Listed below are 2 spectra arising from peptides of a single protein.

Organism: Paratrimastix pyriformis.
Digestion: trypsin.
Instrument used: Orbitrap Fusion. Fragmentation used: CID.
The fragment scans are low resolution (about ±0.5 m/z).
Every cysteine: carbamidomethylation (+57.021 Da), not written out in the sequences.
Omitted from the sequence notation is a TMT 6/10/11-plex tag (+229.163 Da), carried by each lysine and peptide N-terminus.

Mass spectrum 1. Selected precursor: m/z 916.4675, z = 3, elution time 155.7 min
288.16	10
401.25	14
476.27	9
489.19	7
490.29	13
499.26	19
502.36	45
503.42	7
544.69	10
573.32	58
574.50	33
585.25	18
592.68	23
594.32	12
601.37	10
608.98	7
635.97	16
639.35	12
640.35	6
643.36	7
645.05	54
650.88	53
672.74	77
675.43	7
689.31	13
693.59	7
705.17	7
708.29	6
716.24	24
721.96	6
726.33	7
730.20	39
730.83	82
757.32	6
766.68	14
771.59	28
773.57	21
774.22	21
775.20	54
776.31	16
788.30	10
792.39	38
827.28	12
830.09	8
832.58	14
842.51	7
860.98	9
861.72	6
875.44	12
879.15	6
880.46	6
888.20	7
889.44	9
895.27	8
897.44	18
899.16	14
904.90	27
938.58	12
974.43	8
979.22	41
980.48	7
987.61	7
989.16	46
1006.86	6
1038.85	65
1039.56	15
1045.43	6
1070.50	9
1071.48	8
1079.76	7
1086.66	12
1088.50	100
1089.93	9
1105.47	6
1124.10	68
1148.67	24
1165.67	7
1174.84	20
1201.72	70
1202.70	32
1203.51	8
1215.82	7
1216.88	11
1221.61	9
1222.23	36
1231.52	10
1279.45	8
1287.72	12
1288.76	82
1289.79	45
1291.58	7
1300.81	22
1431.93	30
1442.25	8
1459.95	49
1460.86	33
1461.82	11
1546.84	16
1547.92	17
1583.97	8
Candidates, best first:
1) M(ox)VYSTCTLSPFEDEAVVATILR	0.99
Identified fragments: 288.16 is y2, 401.25 is y3, 476.27 is b2, 502.36 is y4, 503.42 is y4 isotope, 573.32 is y5, 639.35 is b3, 640.35 is b3 isotope, 672.74 is y6, 726.33 is b4, 730.83 is y13^2+, 771.59 is y7, 774.22 is y14^2+, 842.51 is y8, 987.61 is b6, 989.16 is b15^2+, 1038.85 is b16^2+, 1070.50 is b7-18, 1071.48 is b7-18 isotope, 1086.66 is y10, 1088.50 is b7 or b17^2+, 1201.72 is b8, 1202.70 is b8 isotope, 1215.82 is y11, 1288.76 is b9, 1289.79 is b9 isotope, 1459.95 is y13, 1460.86 is y13 isotope, 1546.84 is y14, 1547.92 is y14 isotope

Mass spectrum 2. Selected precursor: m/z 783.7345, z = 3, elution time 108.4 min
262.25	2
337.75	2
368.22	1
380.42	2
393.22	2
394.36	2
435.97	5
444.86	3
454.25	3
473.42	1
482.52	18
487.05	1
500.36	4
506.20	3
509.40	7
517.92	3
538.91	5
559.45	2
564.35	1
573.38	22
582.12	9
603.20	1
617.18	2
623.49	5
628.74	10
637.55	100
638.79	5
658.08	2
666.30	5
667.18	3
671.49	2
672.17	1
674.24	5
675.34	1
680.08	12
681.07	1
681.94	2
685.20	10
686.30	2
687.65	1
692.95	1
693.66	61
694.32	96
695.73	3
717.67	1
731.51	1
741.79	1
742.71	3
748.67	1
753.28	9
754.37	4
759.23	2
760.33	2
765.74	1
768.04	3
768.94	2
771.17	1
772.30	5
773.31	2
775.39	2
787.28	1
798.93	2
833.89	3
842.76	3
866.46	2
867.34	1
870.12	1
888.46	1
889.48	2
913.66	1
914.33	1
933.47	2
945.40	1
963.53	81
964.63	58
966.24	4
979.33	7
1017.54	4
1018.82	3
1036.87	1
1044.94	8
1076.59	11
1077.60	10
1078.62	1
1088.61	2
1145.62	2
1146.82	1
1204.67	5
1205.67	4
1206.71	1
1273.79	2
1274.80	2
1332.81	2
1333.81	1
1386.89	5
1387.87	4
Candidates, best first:
1) SHYGITEQQLPLSCLMSR	0.99
Identified fragments: 262.25 is y2, 337.75 is b4^2+, 393.22 is y3, 394.36 is b5^2+, 444.86 is b6^2+, 454.25 is b2, 482.52 is y8^2+, 506.20 is y4, 509.40 is b7^2+, 538.91 is y9^2+, 573.38 is b8^2+, 628.74 is b9-18^2+ or b9-17^2+, 637.55 is b9^2+, 666.30 is y5, 667.18 is y5 isotope, 674.24 is b4, 675.34 is b4 isotope, 685.20 is b10-18^2+ or b10-17^2+, 694.32 is b10^2+, 753.28 is y6, 754.37 is y6 isotope, 798.93 is b12^2+, 866.46 is y7, 867.34 is y7 isotope, 963.53 is y8, 964.63 is y8 isotope, 1017.54 is b7, 1044.94 is b16^2+, 1076.59 is y9, 1145.62 is b8, 1146.82 is b8 isotope, 1204.67 is y10, 1205.67 is y10 isotope, 1273.79 is b9, 1274.80 is b9 isotope, 1386.89 is b10, 1387.87 is b10 isotope

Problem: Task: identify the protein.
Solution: S-adenosyl-L-methionine-dependent methyltransferases superfamily protein (PAPYR_4433, A0ABQ8UN05).

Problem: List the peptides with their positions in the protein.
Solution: MVYSTCTLSPFEDEAVVATILR (324-345), SHYGITEQQLPLSCLMSR (685-702).

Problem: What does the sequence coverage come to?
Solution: The sequence coverage is 40 of 889 residues, equal to 4%.